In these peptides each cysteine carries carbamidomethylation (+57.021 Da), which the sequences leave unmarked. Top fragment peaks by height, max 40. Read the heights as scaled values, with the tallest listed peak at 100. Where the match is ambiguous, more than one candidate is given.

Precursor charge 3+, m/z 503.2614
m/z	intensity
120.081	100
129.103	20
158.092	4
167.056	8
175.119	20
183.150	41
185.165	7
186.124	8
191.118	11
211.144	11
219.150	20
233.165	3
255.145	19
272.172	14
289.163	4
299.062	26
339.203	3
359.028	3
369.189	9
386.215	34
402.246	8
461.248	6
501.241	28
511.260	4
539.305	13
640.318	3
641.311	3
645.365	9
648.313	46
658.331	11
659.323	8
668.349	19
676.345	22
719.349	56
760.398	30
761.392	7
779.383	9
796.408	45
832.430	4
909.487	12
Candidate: GKGQGTFIAFDNPR
Est. probability: 0.99
Mods: none | Precursor mass error: +2.9 ppm | Bond coverage: 8 of 13 | Source protein: 4-aminobutyrate aminotransferase (SMACR_01953, A0A8S8ZN27) | Protein's organism: Sordaria macrospora | Observed mass: 1506.762 Da
Peak identities: imm(F) (120.08) | y1-NH3 (158.09) | y1 (175.12) | b2 (186.12) | y2-NH3 (255.15) | y2 (272.17) | y3-NH3 (369.19) | y3 (386.22) | y4 (501.24) | b6-H2O (511.26) | y5 (648.31) | b7-H2O (658.33) | b7-NH3 (659.32) | b7 (676.35) | y6 (719.35) | y7 (832.43)

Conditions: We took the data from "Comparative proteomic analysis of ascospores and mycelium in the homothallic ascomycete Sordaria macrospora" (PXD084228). The material is from Sordaria macrospora. Sample conditions: genotype: wild type; medium: SWG medium. The protease used was trypsin. Fragment spectra were generated by HCD and measured on Q Exactive HF.